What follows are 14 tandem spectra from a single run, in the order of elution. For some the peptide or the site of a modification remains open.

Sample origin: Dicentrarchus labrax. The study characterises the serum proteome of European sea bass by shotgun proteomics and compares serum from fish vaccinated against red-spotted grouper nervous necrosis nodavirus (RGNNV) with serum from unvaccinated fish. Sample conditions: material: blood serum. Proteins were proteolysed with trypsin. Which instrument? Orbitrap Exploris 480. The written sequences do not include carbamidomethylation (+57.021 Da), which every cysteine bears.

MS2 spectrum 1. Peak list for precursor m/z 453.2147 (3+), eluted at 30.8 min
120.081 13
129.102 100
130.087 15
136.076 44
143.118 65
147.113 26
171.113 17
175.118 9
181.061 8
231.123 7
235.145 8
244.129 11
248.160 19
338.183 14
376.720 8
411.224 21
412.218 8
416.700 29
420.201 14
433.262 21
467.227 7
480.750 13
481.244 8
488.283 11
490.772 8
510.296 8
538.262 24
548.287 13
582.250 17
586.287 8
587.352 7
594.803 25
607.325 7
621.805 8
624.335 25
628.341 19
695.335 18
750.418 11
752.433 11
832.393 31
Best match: N(+0.98)M(+15.99)DDIKNVYTK - 99%
Assignments: y1-H2O+ (129.102), y1-NH3+ (130.087), Imm-Y (136.076), y1+ (147.113), y2+ (248.160), y6++ (376.720), y3+ (411.224), y7++ (433.262), y8++ (490.772), y4+ (510.296), y9++ (548.287), y10++ (621.805), y5+ (624.335), y6+ (752.433)

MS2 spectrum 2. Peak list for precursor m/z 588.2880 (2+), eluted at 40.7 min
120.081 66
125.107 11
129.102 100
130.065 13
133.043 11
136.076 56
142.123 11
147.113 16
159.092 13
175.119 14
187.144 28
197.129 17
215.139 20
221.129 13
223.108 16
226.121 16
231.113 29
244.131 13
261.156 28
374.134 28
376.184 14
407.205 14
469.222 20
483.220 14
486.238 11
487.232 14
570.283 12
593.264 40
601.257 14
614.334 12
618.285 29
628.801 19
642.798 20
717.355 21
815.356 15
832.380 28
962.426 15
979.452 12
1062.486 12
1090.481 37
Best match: LT(-18.01)FDVNQDNK - 90%
Assignments: Imm-F (120.081), y1-H2O+ (129.102), y1+ (147.113), b2+ (197.129), y2-NH3+ (244.131), y2+ (261.156), y3+ (376.184), y5-NH3+ (601.257), y5+ (618.285), y6+ (717.355), y7-NH3+ (815.356), y7+ (832.380), y8-NH3+ (962.426), y8+ (979.452), y9+ (1062.486)

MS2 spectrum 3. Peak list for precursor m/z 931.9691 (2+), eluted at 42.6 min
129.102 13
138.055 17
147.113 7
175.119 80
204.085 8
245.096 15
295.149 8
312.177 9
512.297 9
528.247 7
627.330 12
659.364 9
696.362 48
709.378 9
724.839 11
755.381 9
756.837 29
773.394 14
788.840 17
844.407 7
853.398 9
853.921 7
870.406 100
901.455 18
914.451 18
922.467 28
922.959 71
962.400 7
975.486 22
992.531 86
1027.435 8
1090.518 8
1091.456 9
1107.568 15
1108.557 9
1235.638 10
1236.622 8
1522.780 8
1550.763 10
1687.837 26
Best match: INQDRQDGYIFSLHR at M+1 - 99%
Assignments: y1+ (175.119), y2-NH3+ (295.149), y2+ (312.177), y4+ (512.297), b5+ (627.330), y5+ (659.364), y11++ (696.362), b6+ (755.381), b14++ (844.407), b7+ (870.406), precursor-H2O++ (922.467), precursor-NH3++ (922.959), y8-NH3+ (975.486), y8+ (992.531), y9-NH3+ (1090.518), y9+ (1107.568), y10+ (1235.638), b13+ (1550.763), b14+ (1687.837)

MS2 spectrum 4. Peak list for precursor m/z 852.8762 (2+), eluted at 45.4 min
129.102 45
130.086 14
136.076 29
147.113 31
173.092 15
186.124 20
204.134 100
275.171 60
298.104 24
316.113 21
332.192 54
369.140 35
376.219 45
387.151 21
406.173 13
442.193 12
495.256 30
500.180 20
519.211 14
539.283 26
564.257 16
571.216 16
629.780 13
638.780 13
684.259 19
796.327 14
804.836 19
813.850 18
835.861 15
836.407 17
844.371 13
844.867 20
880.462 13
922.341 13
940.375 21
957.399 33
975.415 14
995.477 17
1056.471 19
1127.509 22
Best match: EADAMAVDGGQVYTAGK with a sodium ion in place of a proton (+21.982 Da); the site is not settled - 90%
Assignments: y1-H2O+ (129.102), y1-NH3+ (130.086), Imm-Y (136.076), y1+ (147.113), a2+ (173.092), y2-H2O+ (186.124), y2+ (204.134), y3+ (275.171), b3-H2O+ (298.104), b3+ (316.113), b4-H2O+ (369.140), y4+ (376.219), b4+ (387.151), b5-H2O+ (500.180), y5+ (539.283), b6-H2O+ (571.216), precursor-NH3++ (844.371), precursor-NH3++ isotope (844.867)

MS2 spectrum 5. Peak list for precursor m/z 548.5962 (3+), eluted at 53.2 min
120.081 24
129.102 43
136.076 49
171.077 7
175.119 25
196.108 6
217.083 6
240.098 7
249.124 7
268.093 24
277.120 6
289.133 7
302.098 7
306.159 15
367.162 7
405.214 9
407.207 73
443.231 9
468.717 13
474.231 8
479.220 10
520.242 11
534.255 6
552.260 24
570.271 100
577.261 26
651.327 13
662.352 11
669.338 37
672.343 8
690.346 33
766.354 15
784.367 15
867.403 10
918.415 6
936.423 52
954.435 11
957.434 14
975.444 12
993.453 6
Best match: KFEDGLST(-18.01)DVYTMR - 55%; alternatively KFEDGLSTD(-18.01)VYTMR - 25%; alternatively KFEDGLS(-18.01)TDVYTMR - 5%
Assignments (first sequence): Imm-F (120.081), Imm-Y (136.076), ST(-18.01) internal (171.077), y1+ (175.119), FE-CO internal (249.124), FE internal (277.120), b5++ (289.133), EDG internal (302.098), y2+ (306.159), b3+ (405.214), y3+ (407.207), y8-H2O++ (468.717), b9-H2O++ (479.220), b4+ (520.242), y4-H2O+ (552.260), y4+ (570.271), b5+ (577.261), y5-H2O+ (651.327), a6+ (662.352), y5+ (669.338), b6+ (690.346), y6-H2O+ (766.354), y6+ (784.367), y7+ (867.403), y8-H2O+ (936.423), y8+ (954.435), b9-H2O+ (957.434), b9+ (975.444)

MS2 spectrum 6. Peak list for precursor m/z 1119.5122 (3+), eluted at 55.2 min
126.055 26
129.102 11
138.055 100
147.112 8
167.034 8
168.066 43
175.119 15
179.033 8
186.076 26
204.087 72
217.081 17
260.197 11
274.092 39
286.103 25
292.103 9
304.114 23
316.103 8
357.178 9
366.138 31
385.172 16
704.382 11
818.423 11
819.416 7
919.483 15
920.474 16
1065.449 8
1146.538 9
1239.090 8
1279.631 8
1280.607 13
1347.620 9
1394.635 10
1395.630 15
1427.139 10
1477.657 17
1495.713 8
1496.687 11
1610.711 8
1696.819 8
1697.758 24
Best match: TDSVTCSEGKPQQQISNTDCSLTN(+0.98)TEDVLK - 25%; alternatively TDSVTCSEGKPQQQISN(+0.98)TDCSLTNTEDVLK - 25%; alternatively something unlisted - 50%
Assignments (first sequence): y1-H2O+ (129.102), y1+ (147.112), b2+ (217.081), y2+ (260.197), b3-H2O+ (286.103), b3+ (304.114), b4-H2O+ (385.172), y6+ (704.382), y7+ (819.416), b10+ (1065.449), y20++ (1146.538), y22++ (1239.090), y11+ (1280.607), y12+ (1395.630), y25++ (1427.139), y26++ (1477.657), y13+ (1496.687), y14+ (1610.711), y15+ (1697.758)

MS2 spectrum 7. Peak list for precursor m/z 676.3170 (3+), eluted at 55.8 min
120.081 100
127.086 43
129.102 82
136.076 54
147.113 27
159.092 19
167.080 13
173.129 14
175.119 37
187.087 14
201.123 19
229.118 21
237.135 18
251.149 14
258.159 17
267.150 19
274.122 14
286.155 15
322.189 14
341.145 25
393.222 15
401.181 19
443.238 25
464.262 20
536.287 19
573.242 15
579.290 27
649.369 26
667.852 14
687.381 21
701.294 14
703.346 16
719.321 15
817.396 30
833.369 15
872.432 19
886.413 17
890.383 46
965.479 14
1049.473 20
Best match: VHLDAITSDNAGNM(+31.99)YAFR - 85%; alternatively something unlisted - 15%
Assignments: Imm-F (120.081), Imm-Y (136.076), y1+ (175.119), b2+ (237.135), y2+ (322.189), y3+ (393.222), b5+ (536.287), b6+ (649.369), y5+ (719.321), y6+ (833.369), y7+ (890.383)

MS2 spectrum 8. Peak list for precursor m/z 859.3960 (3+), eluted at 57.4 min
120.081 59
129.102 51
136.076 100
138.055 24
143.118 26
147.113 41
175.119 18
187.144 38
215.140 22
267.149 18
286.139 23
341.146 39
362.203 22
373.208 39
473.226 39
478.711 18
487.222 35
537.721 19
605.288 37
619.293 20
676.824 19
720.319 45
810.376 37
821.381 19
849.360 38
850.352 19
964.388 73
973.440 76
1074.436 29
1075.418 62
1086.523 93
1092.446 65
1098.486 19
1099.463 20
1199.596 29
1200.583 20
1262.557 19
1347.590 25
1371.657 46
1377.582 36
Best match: TLTDHQNYLIDGIQDEN(+0.98)NENTK - 95%; alternatively TLTDHQNYLIDGIQDENN(+0.98)ENTK - 5%
Assignments (first sequence): y1-H2O+ (129.102), Imm-Y (136.076), y1+ (147.113), a2+ (187.144), b2+ (215.140), IDG internal (286.139), y3+ (362.203), b8-NH3++ (478.711), b8++ (487.222), y9-H2O++ (537.721), y5+ (605.288), y6+ (720.319), b7+ (810.376), y7+ (849.360), y8+ (964.388), b8+ (973.440), y9-H2O+ (1074.436), y9-NH3+ (1075.418), b9+ (1086.523), y9+ (1092.446), b10+ (1199.596), y11+ (1262.557), b12+ (1371.657), y12+ (1377.582)

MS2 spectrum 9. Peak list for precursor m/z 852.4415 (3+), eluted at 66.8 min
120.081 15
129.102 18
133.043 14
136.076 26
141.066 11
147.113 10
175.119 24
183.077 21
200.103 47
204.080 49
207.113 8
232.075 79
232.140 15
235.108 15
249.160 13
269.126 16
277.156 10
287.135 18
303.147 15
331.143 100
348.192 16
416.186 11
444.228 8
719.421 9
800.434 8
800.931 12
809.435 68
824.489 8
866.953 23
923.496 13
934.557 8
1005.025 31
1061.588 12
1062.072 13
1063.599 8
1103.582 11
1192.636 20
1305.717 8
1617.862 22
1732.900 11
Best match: AQSFIYIDPTNIEESKTW(+15.99)LKR - 70%; alternatively something unlisted - 30%
Assignments: Imm-F (120.081), Imm-Y (136.076), y1+ (175.119), b2-NH3+ (183.077), b2+ (200.103), SF-CO internal (207.113), SF internal (235.108), IY-CO internal (249.160), b3-H2O+ (269.126), IY internal (277.156), b3+ (287.135), SFI internal (348.192), y5+ (719.421), y13-H2O++ (800.434), y13-NH3++ (800.931), y13++ (809.435), y14++ (866.953), y15++ (923.496), y7+ (934.557), y16++ (1005.025), y8+ (1063.599), y9+ (1192.636), y10+ (1305.717), y13+ (1617.862), y14+ (1732.900)

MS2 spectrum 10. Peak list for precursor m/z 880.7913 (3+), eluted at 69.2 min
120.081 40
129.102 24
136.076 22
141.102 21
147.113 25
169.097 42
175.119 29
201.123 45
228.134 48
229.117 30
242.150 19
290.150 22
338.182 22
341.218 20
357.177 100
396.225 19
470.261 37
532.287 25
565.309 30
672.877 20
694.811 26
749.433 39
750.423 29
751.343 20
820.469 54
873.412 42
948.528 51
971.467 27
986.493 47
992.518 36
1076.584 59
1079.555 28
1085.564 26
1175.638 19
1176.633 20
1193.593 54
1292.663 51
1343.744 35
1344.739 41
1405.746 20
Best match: GAVIQ(+0.98)CVNQPAASPAVQQAAIQVYR - 80%; alternatively GAVIQCVN(+0.98)QPAASPAVQQAAIQVYR - 10%; alternatively GAVIQCVNQ(+0.98)PAASPAVQQAAIQVYR - 5%
Assignments (first sequence): Imm-Y (136.076), y1+ (175.119), b3+ (228.134), y2+ (338.182), b4+ (341.218), PAVQ internal (396.225), b5+ (470.261), y4+ (565.309), y6+ (749.433), y7+ (820.469), y8+ (948.528), b9+ (971.467), y9+ (1076.584), y12+ (1343.744), y12+ isotope (1344.739)

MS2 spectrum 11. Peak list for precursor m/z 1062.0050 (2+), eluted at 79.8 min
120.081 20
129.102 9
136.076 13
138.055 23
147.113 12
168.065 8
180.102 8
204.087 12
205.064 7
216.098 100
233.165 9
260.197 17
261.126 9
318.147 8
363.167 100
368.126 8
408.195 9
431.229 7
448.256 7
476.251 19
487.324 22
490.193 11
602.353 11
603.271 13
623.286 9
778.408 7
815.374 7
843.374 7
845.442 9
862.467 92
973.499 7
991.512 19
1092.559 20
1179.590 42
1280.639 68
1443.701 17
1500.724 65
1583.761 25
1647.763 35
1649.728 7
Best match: TNFIM(+15.99)GYTSTEPYDNILK - 75%; alternatively something unlisted - 25%
Assignments: Imm-F (120.081), y1-H2O+ (129.102), Imm-Y (136.076), y1+ (147.113), M(+15.99)G internal (205.064), b2+ (216.098), y2+ (260.197), IM(+15.99) internal (261.126), IM(+15.99)G internal (318.147), b3+ (363.167), M(+15.99)GY internal (368.126), FIM(+15.99) internal (408.195), a4+ (448.256), b4+ (476.251), y4+ (487.324), PYDN internal (490.193), y5+ (602.353), b5+ (623.286), y14-H2O++ (815.374), b7+ (843.374), y7-NH3+ (845.442), y7+ (862.467), y8-H2O+ (973.499), y8+ (991.512), y9+ (1092.559), y10+ (1179.590), y11+ (1280.639), y12+ (1443.701), y13+ (1500.724), y14-CH4SO+ (1583.761), y14+ (1647.763)

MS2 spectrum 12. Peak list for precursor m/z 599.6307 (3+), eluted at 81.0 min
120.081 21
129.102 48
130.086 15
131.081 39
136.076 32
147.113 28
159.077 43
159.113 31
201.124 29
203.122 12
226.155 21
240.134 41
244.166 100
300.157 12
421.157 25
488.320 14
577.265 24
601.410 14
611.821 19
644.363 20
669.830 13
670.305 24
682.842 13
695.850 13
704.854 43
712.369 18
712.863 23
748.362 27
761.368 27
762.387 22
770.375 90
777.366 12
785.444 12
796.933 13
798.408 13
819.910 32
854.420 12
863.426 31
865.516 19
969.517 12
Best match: ASVMADIDALKADITPK and a calcium ion in place of two protons (+37.947 Da), position not fixed by the fragments - 90%
Assignments: y1-H2O+ (129.102), y1-NH3+ (130.086), a2+ (131.081), y1+ (147.113), b2+ (159.077), y2-H2O+ (226.155), b3-H2O+ (240.134), y2+ (244.166), ADI internal (300.157), b11++ (577.265), y11++ (611.821), y6+ (644.363), b13++ (670.305), y13-H2O++ (695.850), y13++ (704.854), y14-H2O++ (761.368), y14++ (770.375), b15++ (777.366), y15++ (819.910), y16-H2O++ (854.420), y16++ (863.426)

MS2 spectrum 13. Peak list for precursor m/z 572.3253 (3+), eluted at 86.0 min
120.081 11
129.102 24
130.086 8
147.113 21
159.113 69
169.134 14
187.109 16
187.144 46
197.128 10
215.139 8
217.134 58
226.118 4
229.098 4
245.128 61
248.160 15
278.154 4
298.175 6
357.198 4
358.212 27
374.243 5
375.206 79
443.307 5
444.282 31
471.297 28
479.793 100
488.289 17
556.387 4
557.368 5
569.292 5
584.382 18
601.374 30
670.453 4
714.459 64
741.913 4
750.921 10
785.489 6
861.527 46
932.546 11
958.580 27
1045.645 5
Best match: TLET(-18.01)DKIFDLLPVTK - 45%; alternatively TLETD(-18.01)KIFDLLPVTK - 25%; alternatively TLE(-18.01)TDKIFDLLPVTK - 15%; alternatively something unlisted - 15%
Assignments (first sequence): Imm-F (120.081), y1-H2O+ (129.102), y1-NH3+ (130.086), y1+ (147.113), a2+ (187.144), b2-H2O+ (197.128), b2+ (215.139), y2+ (248.160), PVT internal (298.175), y4+ (444.282), y5+ (557.368), y6+ (670.453), y13-H2O++ (741.913), y13++ (750.921), y7+ (785.489), y8+ (932.546), y9+ (1045.645)

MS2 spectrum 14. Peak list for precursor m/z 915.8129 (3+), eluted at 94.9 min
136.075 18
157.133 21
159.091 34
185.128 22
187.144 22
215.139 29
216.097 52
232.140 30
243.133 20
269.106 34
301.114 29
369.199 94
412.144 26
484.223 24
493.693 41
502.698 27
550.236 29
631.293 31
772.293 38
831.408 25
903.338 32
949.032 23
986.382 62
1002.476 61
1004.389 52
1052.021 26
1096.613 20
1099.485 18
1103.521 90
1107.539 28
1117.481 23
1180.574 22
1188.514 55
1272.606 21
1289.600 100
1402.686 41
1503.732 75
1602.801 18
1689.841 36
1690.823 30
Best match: TNIGN(+0.98)AYNPLTGIFTAPVKGLYYTR - 30%; alternatively TNIGNAYN(+0.98)PLTGIFTAPVKGLYYTR - 20%; alternatively something unlisted - 50%
Assignments (first sequence): Imm-Y (136.075), b2+ (216.097), y17++ (949.032), y9+ (1096.613)